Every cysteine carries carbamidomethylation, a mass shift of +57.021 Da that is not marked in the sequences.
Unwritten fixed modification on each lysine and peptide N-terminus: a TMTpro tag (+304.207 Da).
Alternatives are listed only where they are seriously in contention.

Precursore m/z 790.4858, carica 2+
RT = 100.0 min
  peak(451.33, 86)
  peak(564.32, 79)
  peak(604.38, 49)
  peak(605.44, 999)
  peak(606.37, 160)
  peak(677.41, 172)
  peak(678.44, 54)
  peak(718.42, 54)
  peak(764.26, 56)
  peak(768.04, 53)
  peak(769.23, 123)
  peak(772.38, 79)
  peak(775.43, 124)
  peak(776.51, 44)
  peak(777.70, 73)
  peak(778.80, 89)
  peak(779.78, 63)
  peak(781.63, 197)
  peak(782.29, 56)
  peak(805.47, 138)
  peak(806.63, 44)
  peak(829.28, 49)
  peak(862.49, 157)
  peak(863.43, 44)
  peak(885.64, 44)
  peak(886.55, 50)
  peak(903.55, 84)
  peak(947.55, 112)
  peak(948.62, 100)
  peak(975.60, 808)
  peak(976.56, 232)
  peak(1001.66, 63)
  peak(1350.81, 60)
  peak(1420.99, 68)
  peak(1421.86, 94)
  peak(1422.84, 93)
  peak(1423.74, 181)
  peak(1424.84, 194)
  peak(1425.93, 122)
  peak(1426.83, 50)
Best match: GTTIQGLPGK (99%)
Molecular formula: C58[13C]14H124N14[15N]4O20
Monoisotopic mass: 1578.9590 Da
Matched intensity: 68%
Cleavages seen: 6 of 9
Organism: Homo sapiens
Peaks accounted for: y3 = 605.44 | b7 = 975.60 | b7 iso1 = 976.56 | parent-H2O²⁺ = 781.63 | b4 = 677.41 | y3 iso1 = 606.37 | b6 = 862.49 | b5 = 805.47 | y5 = 775.43 | a7 = 947.55 | y1 = 451.33 | y6 = 903.55 | b3 = 564.32 | y4 = 718.42 | b4 iso1 = 678.44 | y6-NH3 = 886.55 | y6-H2O = 885.64 | y5 iso1 = 776.51 | b5 iso1 = 806.63 | b6 iso1 = 863.43

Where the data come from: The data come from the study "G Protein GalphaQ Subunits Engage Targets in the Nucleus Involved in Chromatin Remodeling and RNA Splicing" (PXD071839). The sample derives from Homo sapiens. The sample: strain: HEK293A; material: cells; extract: streptavidin pulldown of biotinylated proteins; multiplexed conditions: Galphaq(Q209L)-TurboID, Galphaq(wild type)-TurboID, TurboID-CaaX control. Proteins were proteolysed with trypsin. Tandem mass spectra were obtained on Orbitrap Fusion by means of CID fragmentation. The fragment scans are low resolution (about ±0.5 m/z).